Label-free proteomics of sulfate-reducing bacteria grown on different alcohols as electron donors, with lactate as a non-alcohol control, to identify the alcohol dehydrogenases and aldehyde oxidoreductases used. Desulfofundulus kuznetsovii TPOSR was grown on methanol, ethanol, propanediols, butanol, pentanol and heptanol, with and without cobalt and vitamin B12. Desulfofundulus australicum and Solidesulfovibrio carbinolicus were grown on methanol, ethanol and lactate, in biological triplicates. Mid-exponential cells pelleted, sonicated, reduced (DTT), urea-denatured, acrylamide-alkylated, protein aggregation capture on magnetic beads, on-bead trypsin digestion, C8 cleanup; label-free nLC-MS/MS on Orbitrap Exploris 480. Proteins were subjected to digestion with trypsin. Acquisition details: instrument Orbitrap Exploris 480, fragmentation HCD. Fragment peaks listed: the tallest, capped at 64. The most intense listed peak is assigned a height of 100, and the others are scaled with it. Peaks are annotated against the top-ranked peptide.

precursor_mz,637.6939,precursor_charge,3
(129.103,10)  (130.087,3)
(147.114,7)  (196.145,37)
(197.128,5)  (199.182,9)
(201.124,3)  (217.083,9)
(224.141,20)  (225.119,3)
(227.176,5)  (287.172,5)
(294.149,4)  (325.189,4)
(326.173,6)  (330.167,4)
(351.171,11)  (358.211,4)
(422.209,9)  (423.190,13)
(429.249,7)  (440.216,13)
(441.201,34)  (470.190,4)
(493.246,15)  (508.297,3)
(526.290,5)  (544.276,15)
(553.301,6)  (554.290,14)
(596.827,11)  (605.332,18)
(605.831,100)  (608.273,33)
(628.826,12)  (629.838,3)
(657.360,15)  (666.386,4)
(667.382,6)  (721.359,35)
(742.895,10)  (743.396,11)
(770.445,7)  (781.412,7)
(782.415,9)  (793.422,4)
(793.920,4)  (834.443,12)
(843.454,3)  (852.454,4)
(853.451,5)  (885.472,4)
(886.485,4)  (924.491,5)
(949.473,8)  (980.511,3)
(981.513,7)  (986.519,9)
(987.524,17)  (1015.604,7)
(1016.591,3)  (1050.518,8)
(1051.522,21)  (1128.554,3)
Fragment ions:
1015.604,y(8)+
508.297,y(8)++
629.838,y(11)++
742.895,y(13)++
793.422,y(14)++
227.176,b(2)+
834.443,y(15)-NH3++
199.182,a(2)+
743.396,y(13)++ isotope
793.920,y(14)++ isotope
Ranking:
  IIVTPEAGDPKEYLIPR - 90%
Chemical formula: C88H143N21O26 | Calculated mass: 1910.0513 Da | Precursor mass error: +4.5 ppm | Share of listed intensity explained: 10% | Cleavages seen: 5 of 16 | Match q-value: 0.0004 | Observed mass: 1910.060 Da